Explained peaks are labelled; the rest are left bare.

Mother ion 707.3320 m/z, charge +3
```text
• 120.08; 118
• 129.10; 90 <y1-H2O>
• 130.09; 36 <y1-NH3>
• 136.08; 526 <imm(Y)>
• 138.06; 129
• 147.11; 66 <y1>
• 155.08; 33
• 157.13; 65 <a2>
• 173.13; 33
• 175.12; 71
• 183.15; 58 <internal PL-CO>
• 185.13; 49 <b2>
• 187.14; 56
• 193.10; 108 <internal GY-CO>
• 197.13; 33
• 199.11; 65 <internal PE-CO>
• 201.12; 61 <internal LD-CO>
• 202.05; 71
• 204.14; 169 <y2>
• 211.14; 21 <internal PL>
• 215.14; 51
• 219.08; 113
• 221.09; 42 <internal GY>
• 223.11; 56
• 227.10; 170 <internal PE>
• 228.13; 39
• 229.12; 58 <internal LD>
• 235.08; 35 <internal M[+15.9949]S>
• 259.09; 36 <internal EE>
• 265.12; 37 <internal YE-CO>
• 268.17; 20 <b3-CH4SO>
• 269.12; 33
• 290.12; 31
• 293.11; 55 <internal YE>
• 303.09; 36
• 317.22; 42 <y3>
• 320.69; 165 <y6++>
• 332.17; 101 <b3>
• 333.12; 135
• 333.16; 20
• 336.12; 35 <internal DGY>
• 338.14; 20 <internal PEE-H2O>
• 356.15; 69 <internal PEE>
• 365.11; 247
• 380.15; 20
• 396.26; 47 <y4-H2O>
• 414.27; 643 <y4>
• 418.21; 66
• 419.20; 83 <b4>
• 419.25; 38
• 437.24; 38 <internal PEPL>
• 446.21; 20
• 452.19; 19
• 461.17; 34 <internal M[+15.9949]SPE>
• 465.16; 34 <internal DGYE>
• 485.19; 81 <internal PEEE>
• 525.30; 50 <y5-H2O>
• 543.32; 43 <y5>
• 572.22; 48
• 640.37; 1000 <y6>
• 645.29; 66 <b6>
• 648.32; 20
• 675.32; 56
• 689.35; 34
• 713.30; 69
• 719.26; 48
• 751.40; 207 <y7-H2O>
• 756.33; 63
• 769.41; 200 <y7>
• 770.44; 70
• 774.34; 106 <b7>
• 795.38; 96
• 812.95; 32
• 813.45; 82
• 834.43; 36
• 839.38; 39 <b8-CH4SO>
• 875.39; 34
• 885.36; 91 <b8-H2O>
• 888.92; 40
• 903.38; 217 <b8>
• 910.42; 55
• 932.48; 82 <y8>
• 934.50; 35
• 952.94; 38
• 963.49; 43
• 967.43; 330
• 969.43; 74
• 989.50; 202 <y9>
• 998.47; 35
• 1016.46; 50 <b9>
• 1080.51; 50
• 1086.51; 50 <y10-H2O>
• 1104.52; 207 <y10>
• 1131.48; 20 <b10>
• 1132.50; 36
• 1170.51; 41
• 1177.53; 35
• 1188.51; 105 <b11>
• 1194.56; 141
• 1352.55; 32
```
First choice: AIM[+15.9949]SPEEELDGYEPEPLGK (confidence 0.99)
Mods: oxidation on M3; Chemical formula: C92H142N20O35S; Matched intensity: 65%; Bonds covered: 16 of 18; From protein: Induced myeloid leukemia cell differentiation protein Mcl-1 (MCL1, Q07820); Residues: 118-136; Taxon: Homo sapiens; Observed mass: 2118.974 Da; Order taken from the database: A1-I2, P5-E6

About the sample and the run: In terms of species, the sample is from Homo sapiens. Fragment ions were generated by HCD.